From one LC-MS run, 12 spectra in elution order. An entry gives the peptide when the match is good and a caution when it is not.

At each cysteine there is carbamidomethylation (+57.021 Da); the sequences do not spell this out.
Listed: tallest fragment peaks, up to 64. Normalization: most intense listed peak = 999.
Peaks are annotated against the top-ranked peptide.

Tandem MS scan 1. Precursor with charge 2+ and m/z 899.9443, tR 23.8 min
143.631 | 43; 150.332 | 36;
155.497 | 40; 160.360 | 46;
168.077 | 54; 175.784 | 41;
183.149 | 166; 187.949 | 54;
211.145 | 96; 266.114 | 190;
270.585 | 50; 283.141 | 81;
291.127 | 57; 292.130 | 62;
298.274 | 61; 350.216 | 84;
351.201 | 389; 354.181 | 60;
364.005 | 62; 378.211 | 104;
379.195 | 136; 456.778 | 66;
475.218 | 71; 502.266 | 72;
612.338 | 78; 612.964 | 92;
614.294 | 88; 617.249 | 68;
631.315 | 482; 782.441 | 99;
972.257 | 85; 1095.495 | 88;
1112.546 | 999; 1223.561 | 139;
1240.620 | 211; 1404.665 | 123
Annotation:
168.08 → b2-H2O+
183.15 → internal PI-CO
211.15 → internal PI
266.11 → b3-NH3+
283.14 → b3+
292.13 → internal YQ
378.21 → b4-H2O+
379.20 → b4-NH3+
502.27 → internal PIYQ
614.29 → y6-NH3+
631.32 → y6+
1112.55 → y11+
1223.56 → y12-NH3+
1240.62 → y12+
Top candidate: QGPIYQPGQAQPGTSNR
Posterior probability: 90%
Intensity explained: 62%
Termini: one end was not made by the enzyme

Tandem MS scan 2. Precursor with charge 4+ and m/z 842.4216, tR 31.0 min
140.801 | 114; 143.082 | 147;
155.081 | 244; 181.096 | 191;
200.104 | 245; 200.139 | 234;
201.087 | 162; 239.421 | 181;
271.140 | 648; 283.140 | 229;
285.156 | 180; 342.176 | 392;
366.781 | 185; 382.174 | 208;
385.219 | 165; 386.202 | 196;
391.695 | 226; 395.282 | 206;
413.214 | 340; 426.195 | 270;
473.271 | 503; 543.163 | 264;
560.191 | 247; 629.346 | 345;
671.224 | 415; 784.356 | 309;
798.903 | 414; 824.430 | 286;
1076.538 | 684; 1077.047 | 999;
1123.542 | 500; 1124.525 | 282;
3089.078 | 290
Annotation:
143.08 → b2+
200.10 → internal AAG
271.14 → b3+
342.18 → b4+
385.22 → a5+
413.21 → b5+
426.20 → internal PAQE
473.27 → y5+
1076.54 → y21++
1077.05 → y21++ isotope
1124.53 → b13-H2O+
Top candidate: AAQAAGATQATEAAPGSTTLPVRPAQESEEPTAKG as its M+2 isotope
Posterior probability: 45%
Other contenders: AAQAAGATQATEAAPGSTTLPVRPAQ[Deamidated]ESEEPTAKG as its M+1 isotope (prob. 10%)
The extra dalton could be deamidation or an isotope peak.

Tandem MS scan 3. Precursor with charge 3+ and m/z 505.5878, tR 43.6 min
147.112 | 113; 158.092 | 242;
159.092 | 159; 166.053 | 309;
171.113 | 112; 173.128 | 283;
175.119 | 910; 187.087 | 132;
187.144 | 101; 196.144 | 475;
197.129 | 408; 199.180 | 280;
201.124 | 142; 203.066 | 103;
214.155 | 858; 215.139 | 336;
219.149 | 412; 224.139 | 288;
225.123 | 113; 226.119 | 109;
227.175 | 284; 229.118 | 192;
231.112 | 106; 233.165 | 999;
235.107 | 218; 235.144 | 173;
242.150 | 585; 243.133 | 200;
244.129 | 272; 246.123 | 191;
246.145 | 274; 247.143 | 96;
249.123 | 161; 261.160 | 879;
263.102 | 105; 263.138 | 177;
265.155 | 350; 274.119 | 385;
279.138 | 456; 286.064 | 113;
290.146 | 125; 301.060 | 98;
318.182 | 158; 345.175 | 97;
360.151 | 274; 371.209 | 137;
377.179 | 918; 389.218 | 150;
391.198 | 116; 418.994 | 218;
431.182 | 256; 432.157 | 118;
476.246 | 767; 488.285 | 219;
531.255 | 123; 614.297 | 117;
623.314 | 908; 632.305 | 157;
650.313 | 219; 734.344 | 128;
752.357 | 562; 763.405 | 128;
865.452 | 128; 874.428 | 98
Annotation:
158.09 → y1-NH3+
175.12 → y1+
226.12 → b2-H2O+
244.13 → b2+
290.15 → y2+
360.15 → y3-NH3+
377.18 → y3+
391.20 → b3+
476.25 → y4+
531.26 → b5-H2O+
623.31 → y5+
632.31 → b6-H2O+
650.31 → b6+
734.34 → y6-H2O+
752.36 → y6+
763.41 → b7+
865.45 → y7+
874.43 → b8-H2O+
Top candidate: KDFGTTLEFVSDR
Posterior probability: 99%
Intensity explained: 34%
Termini: one end was not made by the enzyme

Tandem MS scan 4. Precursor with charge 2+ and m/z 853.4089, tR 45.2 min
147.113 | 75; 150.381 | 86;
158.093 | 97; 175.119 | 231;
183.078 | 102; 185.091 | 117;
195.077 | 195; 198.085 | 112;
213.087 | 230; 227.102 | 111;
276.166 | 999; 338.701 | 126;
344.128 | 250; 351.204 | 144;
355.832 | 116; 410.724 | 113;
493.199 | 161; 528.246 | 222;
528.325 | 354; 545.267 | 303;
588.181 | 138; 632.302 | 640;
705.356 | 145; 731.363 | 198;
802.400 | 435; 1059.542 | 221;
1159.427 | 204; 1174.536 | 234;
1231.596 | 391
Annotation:
158.09 → y1-NH3+
175.12 → y1+
185.09 → internal SP
213.09 → b2-H2O+
276.17 → y2+
344.13 → b3-H2O+
528.25 → y5-NH3+
545.27 → y5+
632.30 → y6+
731.36 → y7+
802.40 → y8+
1059.54 → y11+
1231.60 → y13+
Top candidate: ETMLGDSGIAVSPGDTR
Posterior probability: 99%
Intensity explained: 64%
Termini: one end was not made by the enzyme

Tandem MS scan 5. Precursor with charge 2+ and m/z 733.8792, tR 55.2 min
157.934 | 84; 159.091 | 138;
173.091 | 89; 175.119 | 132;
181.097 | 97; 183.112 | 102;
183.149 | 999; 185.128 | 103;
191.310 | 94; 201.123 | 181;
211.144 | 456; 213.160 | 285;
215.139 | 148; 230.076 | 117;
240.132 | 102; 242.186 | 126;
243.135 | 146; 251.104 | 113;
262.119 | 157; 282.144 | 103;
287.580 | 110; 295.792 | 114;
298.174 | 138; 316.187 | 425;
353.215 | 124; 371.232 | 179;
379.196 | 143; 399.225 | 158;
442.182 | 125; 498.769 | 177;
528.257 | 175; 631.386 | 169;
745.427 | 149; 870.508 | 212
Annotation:
201.12 → y2-H2O+
242.19 → b2+
298.17 → y3-H2O+
316.19 → y3+
353.22 → b3-H2O+
371.23 → b3+
631.39 → b5+
745.43 → b6+
Top candidate: LKELFNDYQPLS
Posterior probability: 80%

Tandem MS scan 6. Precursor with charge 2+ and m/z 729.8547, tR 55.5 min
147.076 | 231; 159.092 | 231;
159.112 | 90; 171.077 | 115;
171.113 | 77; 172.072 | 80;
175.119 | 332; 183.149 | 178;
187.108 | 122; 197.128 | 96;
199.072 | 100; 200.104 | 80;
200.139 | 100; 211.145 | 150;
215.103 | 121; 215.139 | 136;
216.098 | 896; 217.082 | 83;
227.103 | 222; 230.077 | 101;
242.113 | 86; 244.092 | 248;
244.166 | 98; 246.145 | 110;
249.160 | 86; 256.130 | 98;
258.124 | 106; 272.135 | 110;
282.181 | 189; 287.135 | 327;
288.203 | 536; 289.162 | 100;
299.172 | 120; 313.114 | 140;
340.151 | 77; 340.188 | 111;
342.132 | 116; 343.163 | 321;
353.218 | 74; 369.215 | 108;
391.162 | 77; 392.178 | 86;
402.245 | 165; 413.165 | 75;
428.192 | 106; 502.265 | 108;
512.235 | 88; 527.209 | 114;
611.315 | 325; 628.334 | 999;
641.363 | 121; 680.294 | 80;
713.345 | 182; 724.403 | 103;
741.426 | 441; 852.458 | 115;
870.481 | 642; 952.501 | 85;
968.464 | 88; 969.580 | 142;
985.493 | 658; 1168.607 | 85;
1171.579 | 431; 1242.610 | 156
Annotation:
159.09 → immonium W
175.12 → y1+
183.15 → internal LP-CO
199.07 → b2-NH3+
211.15 → internal LP
216.10 → b2+
227.10 → internal PE
258.12 → internal AW
272.14 → y2-NH3+
287.14 → b3+
289.16 → y2+
340.19 → internal ELP
402.25 → y3+
611.32 → y5-NH3+
628.33 → y5+
724.40 → y6-NH3+
741.43 → y6+
852.46 → y7-H2O+
870.48 → y7+
968.46 → y8-NH3+
985.49 → y8+
1171.58 → y9+
1242.61 → y10+
Top candidate: TNAWDELPEINR as its M+1 isotope
Posterior probability: 99%
Intensity explained: 57%

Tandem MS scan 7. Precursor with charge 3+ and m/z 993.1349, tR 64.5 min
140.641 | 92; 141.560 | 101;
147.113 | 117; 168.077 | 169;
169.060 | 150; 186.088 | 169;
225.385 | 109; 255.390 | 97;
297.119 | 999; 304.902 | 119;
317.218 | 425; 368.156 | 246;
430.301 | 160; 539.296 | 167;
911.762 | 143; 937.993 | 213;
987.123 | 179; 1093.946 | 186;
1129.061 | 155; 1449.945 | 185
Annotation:
147.11 → y1+
168.08 → b2-H2O+
169.06 → b2-NH3+
186.09 → b2+
297.12 → b3-NH3+
317.22 → y3+
368.16 → b4-NH3+
430.30 → y4+
1093.95 → b19-NH3++
Top candidate: QGQACAEEIDAYRYTECSALTQLGLK as its M+2 isotope
Posterior probability: 60%

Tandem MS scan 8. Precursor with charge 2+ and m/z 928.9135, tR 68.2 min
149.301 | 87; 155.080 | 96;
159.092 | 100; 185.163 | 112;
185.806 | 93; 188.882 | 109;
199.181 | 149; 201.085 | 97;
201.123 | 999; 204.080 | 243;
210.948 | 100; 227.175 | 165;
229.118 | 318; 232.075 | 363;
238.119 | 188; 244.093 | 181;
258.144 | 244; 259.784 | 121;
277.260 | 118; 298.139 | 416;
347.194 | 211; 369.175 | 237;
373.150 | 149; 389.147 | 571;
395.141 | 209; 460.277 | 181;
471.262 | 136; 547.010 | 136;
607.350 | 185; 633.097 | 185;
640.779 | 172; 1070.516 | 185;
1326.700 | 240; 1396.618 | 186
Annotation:
201.12 → a2+
204.08 → internal CA-CO
229.12 → b2+
232.08 → internal CA
244.09 → internal NE
258.14 → y2-H2O+
347.19 → y3+
389.15 → b3+
395.14 → internal CAY
460.28 → y4+
607.35 → y5+
1070.52 → y9+
1396.62 → y11+
Top candidate: DICAYYGYNEFLAEK as its M+1 isotope
Posterior probability: 99%
Intensity explained: 56%

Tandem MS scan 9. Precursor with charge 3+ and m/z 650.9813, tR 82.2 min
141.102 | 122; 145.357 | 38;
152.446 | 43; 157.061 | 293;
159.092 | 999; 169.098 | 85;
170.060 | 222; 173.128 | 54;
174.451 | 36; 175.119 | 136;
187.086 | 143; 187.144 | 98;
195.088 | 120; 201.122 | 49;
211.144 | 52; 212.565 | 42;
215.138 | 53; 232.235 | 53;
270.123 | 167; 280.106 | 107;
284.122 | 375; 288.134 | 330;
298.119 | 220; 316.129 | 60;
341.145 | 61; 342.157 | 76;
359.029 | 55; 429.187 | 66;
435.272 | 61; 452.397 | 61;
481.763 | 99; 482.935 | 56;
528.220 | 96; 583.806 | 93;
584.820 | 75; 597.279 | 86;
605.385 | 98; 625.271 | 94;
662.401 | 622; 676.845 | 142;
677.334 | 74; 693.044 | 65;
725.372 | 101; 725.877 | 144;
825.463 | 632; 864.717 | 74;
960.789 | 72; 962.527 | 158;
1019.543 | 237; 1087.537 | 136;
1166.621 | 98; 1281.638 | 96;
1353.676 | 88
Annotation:
141.10 → internal PA-CO
159.09 → immonium W
169.10 → internal PA
175.12 → y1+
195.09 → internal GH
284.12 → internal PAD
288.13 → a2+
298.12 → b2-H2O+
316.13 → b2+
342.16 → internal FGH
435.27 → y3+
481.76 → y8++
583.81 → y10++
605.39 → y5+
625.27 → internal PADFGH
662.40 → y6+
676.85 → y12++
725.37 → y13++
725.88 → y13++ isotope
825.46 → y7+
962.53 → y8+
1019.54 → y9+
1166.62 → y10+
1281.64 → y11+
Top candidate: EWWPADFGHYGGLFIR
Posterior probability: 99%
Intensity explained: 67%
Termini: one end was not made by the enzyme

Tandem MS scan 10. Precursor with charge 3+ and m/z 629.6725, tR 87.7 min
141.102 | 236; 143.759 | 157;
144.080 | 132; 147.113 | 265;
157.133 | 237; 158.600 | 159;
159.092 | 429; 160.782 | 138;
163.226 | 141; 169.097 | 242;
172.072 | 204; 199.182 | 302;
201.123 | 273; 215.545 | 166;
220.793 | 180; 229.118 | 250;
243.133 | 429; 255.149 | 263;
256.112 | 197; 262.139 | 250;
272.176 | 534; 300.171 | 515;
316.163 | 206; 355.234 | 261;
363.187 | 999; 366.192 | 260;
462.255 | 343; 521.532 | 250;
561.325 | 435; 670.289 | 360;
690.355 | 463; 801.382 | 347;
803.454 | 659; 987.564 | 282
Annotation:
141.10 → internal PA-CO
147.11 → y1+
159.09 → immonium W
169.10 → internal PA
201.12 → internal VT
229.12 → internal EV
243.13 → internal IE
262.14 → y2+
272.18 → a2+
300.17 → b2+
363.19 → y3+
462.26 → y4+
561.33 → y5+
801.38 → b7+
803.45 → y7+
987.56 → y9+
Top candidate: WLIESDGPALLEVVTDK as its M+2 isotope
Posterior probability: 99%
Intensity explained: 61%

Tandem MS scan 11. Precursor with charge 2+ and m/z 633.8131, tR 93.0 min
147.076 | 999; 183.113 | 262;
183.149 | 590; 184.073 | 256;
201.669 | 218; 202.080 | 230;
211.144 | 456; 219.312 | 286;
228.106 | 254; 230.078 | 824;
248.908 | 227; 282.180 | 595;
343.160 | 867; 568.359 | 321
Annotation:
147.08 → y1+
183.15 → internal PI-CO
202.08 → a2+
211.14 → internal PI
230.08 → b2+
282.18 → internal PIA
343.16 → b3+
Top candidate: NDIFFMPIAAQ
Posterior probability: 60%

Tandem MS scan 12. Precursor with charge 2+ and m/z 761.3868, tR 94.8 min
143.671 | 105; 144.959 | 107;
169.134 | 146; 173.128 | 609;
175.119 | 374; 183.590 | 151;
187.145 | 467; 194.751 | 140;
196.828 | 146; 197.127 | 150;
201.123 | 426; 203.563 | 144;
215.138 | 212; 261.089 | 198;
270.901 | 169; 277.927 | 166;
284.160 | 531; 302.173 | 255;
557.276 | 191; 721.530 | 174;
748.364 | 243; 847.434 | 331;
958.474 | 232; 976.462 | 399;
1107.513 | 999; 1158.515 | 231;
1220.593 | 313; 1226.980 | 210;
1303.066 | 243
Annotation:
173.13 → a2+
175.12 → y1+
187.15 → internal IT-CO
197.13 → internal IT-H2O
201.12 → b2+
215.14 → internal IT
261.09 → internal ME
284.16 → b3-H2O+
302.17 → b3+
748.36 → y6+
847.43 → y7+
958.47 → y8-H2O+
976.46 → y8+
1107.51 → y9+
1220.59 → y10+
Top candidate: SITIMEVMEEALR
Posterior probability: 99%
Intensity explained: 71%
Termini: one end was not made by the enzyme

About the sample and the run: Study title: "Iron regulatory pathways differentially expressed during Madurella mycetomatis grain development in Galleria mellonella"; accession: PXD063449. The sample under study is from Madurella mycetomatis. Sample conditions: strain: MM55; material: mycelia; treatment: iron limitation; time: 7 days; medium: iron-deplete yeast nitrogen base with glucose and glutamine, pH 6.5; extract: SDS lysate, FASP tryptic digest. Digestion protease: trypsin. The peptide ions were fragmented by HCD; the mass spectrometer was Q Exactive.